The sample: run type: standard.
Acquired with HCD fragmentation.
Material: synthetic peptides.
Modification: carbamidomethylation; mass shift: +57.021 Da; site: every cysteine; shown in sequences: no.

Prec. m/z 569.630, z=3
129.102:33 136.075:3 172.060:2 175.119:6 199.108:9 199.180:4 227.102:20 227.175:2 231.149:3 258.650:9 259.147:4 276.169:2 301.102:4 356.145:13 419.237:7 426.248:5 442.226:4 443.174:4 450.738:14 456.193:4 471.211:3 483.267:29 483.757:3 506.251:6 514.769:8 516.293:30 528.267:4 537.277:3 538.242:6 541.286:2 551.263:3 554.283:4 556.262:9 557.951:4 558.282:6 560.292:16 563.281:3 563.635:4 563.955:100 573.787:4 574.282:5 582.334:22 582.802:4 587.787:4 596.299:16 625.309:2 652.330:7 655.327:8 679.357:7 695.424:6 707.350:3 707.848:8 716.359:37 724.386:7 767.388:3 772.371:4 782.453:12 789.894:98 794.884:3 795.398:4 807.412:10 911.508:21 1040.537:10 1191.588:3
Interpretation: KFQRPQDQYPPFR
Reliability: very strong, 99%
PTMs: none | Explained intensity: 56% | Measured neutral mass: 1705.868 Da
Fragment assignments: 175.119 = y1; 419.237 = y3; 516.293 = y4; 258.650 = y4^2; 679.357 = y5; 807.412 = y6; 574.282 = y9^2; 652.330 = y10^2; 716.359 = y11^2; 789.894 = y12^2; 276.169 = b2; 450.738 = b7^2; 514.769 = b8^2; 1191.588 = b9; 596.299 = b9^2; 707.350 = y11-H2O^2; 707.848 = y11-NH3^2; 259.147 = b2-NH3; 442.226 = b7-NH3^2; 506.251 = b8-NH3^2; 587.787 = b9-NH3^2; 563.955 = prec-NH3^3; 136.075 = imm. Y